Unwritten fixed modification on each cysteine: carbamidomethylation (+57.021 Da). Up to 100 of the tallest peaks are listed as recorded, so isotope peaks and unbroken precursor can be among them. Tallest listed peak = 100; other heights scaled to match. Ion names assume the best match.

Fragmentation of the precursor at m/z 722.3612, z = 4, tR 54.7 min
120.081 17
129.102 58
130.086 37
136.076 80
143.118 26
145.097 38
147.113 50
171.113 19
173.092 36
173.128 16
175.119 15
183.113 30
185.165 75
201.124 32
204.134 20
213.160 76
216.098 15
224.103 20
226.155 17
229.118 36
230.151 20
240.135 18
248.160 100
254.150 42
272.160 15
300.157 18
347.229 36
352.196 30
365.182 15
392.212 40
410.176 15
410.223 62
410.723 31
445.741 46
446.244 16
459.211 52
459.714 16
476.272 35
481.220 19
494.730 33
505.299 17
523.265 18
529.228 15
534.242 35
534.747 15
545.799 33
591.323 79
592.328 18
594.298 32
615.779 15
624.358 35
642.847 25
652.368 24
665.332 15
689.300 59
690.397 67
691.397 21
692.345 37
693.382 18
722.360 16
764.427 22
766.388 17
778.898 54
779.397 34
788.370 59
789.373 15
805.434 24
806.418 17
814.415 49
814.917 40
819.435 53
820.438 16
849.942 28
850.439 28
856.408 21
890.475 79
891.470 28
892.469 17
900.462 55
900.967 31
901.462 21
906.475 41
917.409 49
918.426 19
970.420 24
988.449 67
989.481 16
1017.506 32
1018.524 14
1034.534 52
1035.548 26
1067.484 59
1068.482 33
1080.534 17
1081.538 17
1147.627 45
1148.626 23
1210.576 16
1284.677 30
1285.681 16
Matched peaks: 147.113 (y1), 248.160 (y2), 347.229 (y3), 476.272 (y4), 692.345 (y6), 805.434 (y7), 906.475 (y8), 1034.534 (y9), 1147.627 (y10), 1284.677 (y11), 642.847 (y11^2), 778.898 (y14^2), 814.415 (y15^2), 849.942 (y16^2), 900.462 (y17^2), 689.300 (b7), 788.370 (b8), 917.409 (b9), 459.211 (b9^2), 988.449 (b10), 494.730 (b10^2), 129.102 (y1-18), 130.086 (y1-17), 230.151 (y2-18), 1017.506 (y9-17), 224.103 (b3-98), 352.196 (b4-98), 591.323 (b7-98), 690.397 (b8-98), 819.435 (b9-98), 410.223 (b9-98^2), 890.475 (b10-98), 445.741 (b10-98^2), 545.799 (b12-98^2), 722.360 (precursor^4), 145.097 (int(TA-28)), 173.092 (int(TA)), 173.128 (int(VT-28)), 183.113 (int(VT-18)), 201.124 (int(VT)), 216.098 (int(SQ)), 226.155 (int(PK)), 229.118 (int(VE)), 240.135 (int(PAA)), 254.150 (int(AVT-18)), 272.160 (int(AVT)), 410.176 (int(GSQH)), 410.723 (b9-98^2 isotope), 446.244 (b10-98^2 isotope), 459.714 (b9^2 isotope), 592.328 (b7-98 isotope), 691.397 (b8-98 isotope), 779.397 (y14^2 isotope), 789.373 (b8 isotope), 814.917 (y15^2 isotope), 820.438 (b9-98 isotope), 850.439 (y16^2 isotope), 900.967 (y17^2 isotope), 901.462 (y17^2 2nd isotope), 1148.626 (y10 isotope), 1285.681 (y11 isotope)
Peptide candidates:
1) GS[Phospho]PKPAAVEAVTAAGSQHIQTLTDEVTK | secure
PTMs: phosphorylation on S2; Molecular formula: C120H201N34O46P; Calculated monoisotopic mass: 2885.4172 Da; Precursor mass error: -0.5 ppm; Explained intensity: 69%; Bond coverage: 18 of 27
Apparently also in the isolation window: LGEDNINVVEGNEQFISASK (3+), giving 171.113 (b2), 300.157 (b3), 392.212 (y4), 505.299 (y5), 529.228 (b5), 652.368 (y6), 1080.534 (y10)

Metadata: Organism: Mus musculus. The study tests whether the Src inhibitor peptide TAT-Cx43266-283 acts against lung cancer brain metastasis, using cancer stem cells from the murine LLC lung cancer line in vitro and as intracranial implants in immunocompetent mice. Phosphoproteomics of cells or brain tumour tissue was used to find signalling pathways changed by the peptide. Lysis in 8 M urea/HEPES with phosphatase inhibitors, reduction with DTT, alkylation with iodoacetamide, immobilized trypsin digestion, AssayMAP Bravo desalting and TiO2 phosphopeptide enrichment; LC-MS/MS on a Q Exactive. Recorded for this sample: extract: phosphopeptides (titanium dioxide enrichment). Cleaved with trypsin. What were the spectra measured on? Q Exactive.